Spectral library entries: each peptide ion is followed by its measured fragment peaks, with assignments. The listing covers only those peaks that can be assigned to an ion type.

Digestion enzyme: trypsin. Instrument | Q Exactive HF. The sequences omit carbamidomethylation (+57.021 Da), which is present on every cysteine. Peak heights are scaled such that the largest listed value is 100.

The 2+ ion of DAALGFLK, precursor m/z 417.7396
84.081 27 immonium K-NH3
86.097 100 immonium L/I
88.040 15 a1
120.081 56 immonium F
129.102 40 y1-H2O
130.086 22 y1-NH3
143.118 33 internal LG-CO
147.113 41 y1
159.076 99 a2
171.112 6 internal LG
187.071 73 b2
258.108 19 b3
260.197 16 y2
318.179 12 internal LGF
389.218 5 internal ALGF
464.286 27 y4
577.375 17 y5
648.409 27 y6
Chance of being right: 0.98

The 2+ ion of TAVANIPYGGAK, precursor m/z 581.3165
84.081 2 immonium K-NH3
86.097 5 immonium L/I
87.056 2 immonium N
129.102 6 y1-H2O
143.118 10 internal AV-CO
145.097 39 a2
147.112 3 y1
171.112 11 internal AV
173.092 79 b2
186.087 5 internal AN
200.139 5 y2-H2O
254.149 3 b3-H2O
272.160 27 b3
275.171 5 y3
285.155 13 internal VAN
332.193 11 y4
343.196 3 b4
375.165 3 internal PYGG
440.214 7 b5-NH3
446.204 7 internal PYGGA
495.258 5 y5
570.323 3 b6
592.308 100 y6
705.390 15 y7
802.409 2 y8-NH3
819.435 26 y8
873.442 3 y9-NH3
890.472 43 y9
989.541 15 y10
Chance of being right: 0.99

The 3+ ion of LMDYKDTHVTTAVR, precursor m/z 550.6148
136.075 28 immonium Y
175.119 42 y1
217.137 86 a2
237.135 22 internal HV
239.115 14 internal TH
245.131 20 b2
360.159 18 b3
442.752 25 y8^2
446.272 19 y4
500.260 13 y9^2
502.730 12 b8^2
512.919 17 y13^3
547.321 100 y5
564.315 40 y10^2
645.844 52 y11^2
646.382 57 y6
694.350 19 y12-H2O^2
703.356 85 y12^2
766.338 13 b6
768.878 49 y13^2
783.447 20 y7
884.489 23 y8
999.521 40 y9
Chance of being right: 0.99